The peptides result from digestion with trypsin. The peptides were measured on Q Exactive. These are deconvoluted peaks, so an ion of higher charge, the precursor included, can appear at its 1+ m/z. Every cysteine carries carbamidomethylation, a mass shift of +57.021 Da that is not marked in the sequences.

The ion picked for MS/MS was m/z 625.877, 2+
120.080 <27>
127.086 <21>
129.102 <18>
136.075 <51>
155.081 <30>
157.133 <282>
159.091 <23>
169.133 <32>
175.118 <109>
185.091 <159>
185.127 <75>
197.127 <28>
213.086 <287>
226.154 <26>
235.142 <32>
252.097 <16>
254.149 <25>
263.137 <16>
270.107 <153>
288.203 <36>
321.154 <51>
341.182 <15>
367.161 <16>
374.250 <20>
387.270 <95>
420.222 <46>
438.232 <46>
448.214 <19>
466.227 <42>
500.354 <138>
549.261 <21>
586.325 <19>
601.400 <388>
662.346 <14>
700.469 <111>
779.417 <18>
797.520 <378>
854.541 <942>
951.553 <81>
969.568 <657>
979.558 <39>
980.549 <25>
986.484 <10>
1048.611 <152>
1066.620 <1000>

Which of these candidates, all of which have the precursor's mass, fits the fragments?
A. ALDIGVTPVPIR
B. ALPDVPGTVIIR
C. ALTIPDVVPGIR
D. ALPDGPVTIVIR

Candidate D. Count the b and y ions that match: 4 for A, 8 for B, 4 for C and 11 for D.

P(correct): 99%
Assigned peaks: int. GP-CO (127.086), int. GP (155.081), a2 (157.133), int. PV-CO (169.133), y1 (175.118), int. PD-CO (185.091), b2 (185.127), int. PV (197.127), int. PD (213.086), int. GPV (254.149), int. PDG (270.107), y2 (288.203), int. PDGP (367.161), y3 (387.270), int. PDGPV (466.227), y4 (500.354), y5 (601.400), y6 (700.469), y7 (797.520), y8 (854.541), y9-H2O (951.553), y9 (969.568), y10-H2O (1048.611), y10 (1066.620)